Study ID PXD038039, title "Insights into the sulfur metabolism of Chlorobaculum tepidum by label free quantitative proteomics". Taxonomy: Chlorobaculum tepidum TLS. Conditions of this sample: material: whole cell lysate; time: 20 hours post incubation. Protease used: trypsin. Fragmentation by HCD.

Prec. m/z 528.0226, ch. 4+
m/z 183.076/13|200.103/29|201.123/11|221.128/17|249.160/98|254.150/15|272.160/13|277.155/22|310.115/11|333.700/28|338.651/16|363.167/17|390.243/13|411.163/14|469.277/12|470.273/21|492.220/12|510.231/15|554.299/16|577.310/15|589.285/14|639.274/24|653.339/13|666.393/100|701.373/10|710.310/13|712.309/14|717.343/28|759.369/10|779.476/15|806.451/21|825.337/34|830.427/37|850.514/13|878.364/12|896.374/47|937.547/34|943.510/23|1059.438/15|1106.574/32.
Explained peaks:
470.27  y4
666.39  y6
333.70  y6++
779.48  y7
390.24  y7++
850.51  y8
937.55  y9
469.28  y9++
310.12  b3
411.16  b4
510.23  b5
639.27  b6
710.31  b7
825.34  b8
896.37  b9
1059.44  b10
492.22  b5-H2O
878.36  b9-H2O
201.12  internal TV
254.15  internal ISA-H2O
272.16  internal ISA
Best hit: DGHTVEADAYISALPVHSVK
ID confidence: 99%
Molecular formula: C93H145N25O31
Backbone bonds with an ion: 13 of 19
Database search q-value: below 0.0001
Source protein: Zeta-carotene desaturase (CT1414, Q8KCK1)
Order not shown by the fragments: D1-H3, P15-V16, H17-K20
Probable co-eluting peptide: YIAQYLLQNHYR (3+, m/z 527.94): b2 277.16, y4 589.29, y5 717.34, y6 830.43, y7 943.51, y8 1106.57